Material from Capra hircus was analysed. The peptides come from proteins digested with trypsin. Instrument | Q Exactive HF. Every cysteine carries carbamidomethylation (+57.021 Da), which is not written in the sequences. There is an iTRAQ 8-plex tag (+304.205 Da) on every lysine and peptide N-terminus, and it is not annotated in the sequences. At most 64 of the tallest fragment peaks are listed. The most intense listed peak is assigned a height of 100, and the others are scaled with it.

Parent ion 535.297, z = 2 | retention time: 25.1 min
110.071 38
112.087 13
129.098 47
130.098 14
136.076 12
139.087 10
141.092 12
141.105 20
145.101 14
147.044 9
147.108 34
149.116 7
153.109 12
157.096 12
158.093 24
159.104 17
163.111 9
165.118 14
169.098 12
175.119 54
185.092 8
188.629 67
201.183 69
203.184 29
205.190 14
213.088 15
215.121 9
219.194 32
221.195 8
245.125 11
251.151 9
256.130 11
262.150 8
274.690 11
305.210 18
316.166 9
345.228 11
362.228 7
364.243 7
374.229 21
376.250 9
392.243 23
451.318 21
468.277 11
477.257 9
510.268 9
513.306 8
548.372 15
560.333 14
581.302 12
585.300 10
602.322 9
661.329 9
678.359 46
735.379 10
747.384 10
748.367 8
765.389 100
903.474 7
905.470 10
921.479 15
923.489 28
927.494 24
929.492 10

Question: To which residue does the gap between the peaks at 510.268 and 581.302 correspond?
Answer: Between the peaks lies a gap of 71.034, matching alanine (A), for which the residue mass is 71.037.

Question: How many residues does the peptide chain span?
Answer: It contains 7 residues.

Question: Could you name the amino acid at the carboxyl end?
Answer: Arginine, written R.

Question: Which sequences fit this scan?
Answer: SPAFTSR, 0.98

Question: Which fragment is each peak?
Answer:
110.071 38 ?
112.087 13 imm R-NH3
129.098 47 ?
130.098 14 ?
136.076 12 ?
139.087 10 ?
141.092 12 ?
141.105 20 ?
145.101 14 ?
147.044 9 ?
147.108 34 ?
149.116 7 ?
153.109 12 ?
157.096 12 ?
158.093 24 y1-NH3
159.104 17 ?
163.111 9 ?
165.118 14 ?
169.098 12 ?
175.119 54 y1
185.092 8 ?
188.629 67 ?
201.183 69 ?
203.184 29 ?
205.190 14 ?
213.088 15 ?
215.121 9 ?
219.194 32 ?
221.195 8 ?
245.125 11 y2-NH3
251.151 9 ?
256.130 11 ?
262.150 8 y2
274.690 11 ?
305.210 18 tag ion
316.166 9 ?
345.228 11 ?
362.228 7 ?
364.243 7 ?
374.229 21 ?
376.250 9 ?
392.243 23 b1
451.318 21 ?
468.277 11 ?
477.257 9 ?
510.268 9 y4
513.306 8 ?
548.372 15 ?
560.333 14 b3
581.302 12 y5
585.300 10 ?
602.322 9 ?
661.329 9 y6-NH3
678.359 46 y6
735.379 10 ?
747.384 10 ?
748.367 8 ?
765.389 100 ?
903.474 7 ?
905.470 10 ?
921.479 15 ?
923.489 28 ?
927.494 24 ?
929.492 10 ?

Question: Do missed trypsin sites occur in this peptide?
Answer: Count: 0.

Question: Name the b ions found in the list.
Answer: b1 and b3.

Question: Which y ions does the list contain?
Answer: y1, y2, y4, y5 and y6.

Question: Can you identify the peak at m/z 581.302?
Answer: The peak at m/z 581.302 comes from y5, that is, the last 5 residues (AFTSR), charge 1+.